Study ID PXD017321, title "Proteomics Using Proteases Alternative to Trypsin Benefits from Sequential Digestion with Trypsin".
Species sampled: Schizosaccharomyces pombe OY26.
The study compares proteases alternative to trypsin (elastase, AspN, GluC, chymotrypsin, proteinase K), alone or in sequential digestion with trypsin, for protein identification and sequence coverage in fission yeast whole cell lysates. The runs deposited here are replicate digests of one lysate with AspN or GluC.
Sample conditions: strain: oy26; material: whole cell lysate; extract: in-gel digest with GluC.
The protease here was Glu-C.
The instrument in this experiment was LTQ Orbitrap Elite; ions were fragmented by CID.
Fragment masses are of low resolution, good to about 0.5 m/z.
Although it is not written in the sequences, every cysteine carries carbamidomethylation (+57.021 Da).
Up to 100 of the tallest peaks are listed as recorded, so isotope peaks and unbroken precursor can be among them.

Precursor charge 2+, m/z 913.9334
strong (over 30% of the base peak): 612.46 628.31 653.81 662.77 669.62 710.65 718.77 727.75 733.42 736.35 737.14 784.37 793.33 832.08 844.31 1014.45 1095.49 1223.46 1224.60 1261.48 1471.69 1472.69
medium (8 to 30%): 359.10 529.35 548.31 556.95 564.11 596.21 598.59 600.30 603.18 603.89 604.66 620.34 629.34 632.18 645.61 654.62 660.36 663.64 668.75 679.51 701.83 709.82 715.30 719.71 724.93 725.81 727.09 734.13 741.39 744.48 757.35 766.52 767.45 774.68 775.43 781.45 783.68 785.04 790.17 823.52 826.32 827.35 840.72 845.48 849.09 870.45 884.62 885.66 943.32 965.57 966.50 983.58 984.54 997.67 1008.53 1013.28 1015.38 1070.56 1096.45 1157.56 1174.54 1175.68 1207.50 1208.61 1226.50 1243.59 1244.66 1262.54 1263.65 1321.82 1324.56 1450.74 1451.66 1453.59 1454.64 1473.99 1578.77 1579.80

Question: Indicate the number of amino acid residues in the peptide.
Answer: Number of residues: 16.

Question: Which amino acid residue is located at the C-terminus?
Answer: That is glutamate (E).

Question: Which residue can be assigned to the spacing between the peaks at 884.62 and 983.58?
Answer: Here the gap is 98.96, a match for valine (V) with its residue mass of 99.07.

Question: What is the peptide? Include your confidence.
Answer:
1. LEIPISCAVSHNEQTE | confident

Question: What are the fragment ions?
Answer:
- b5-H2O, 548.31
- y5, 620.34
- y13++, 736.35
- y6, 757.35
- y14++, 793.33
- y7-H2O, 826.32
- y7, 844.31
- y7 iso1, 845.48
- b8, 884.62
- y8, 943.32
- b9-H2O, 965.57
- b9, 983.58
- b9 iso1, 984.54
- y9, 1014.45
- y9 iso1, 1015.38
- b10, 1070.56
- y10, 1174.54
- y10 iso1, 1175.68
- y11, 1261.48
- y11 iso1, 1262.54
- b12, 1321.82
- b13, 1450.74
- b13 iso1, 1451.66
- y13, 1471.69
- y13 iso1, 1472.69
- b14, 1578.77
- b14 iso1, 1579.80

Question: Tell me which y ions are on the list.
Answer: y5, y6, y7, y8, y9, y10, y11, y13 and y14.

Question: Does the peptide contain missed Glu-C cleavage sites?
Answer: Yes; the enzyme missed 2, after E2 and E13.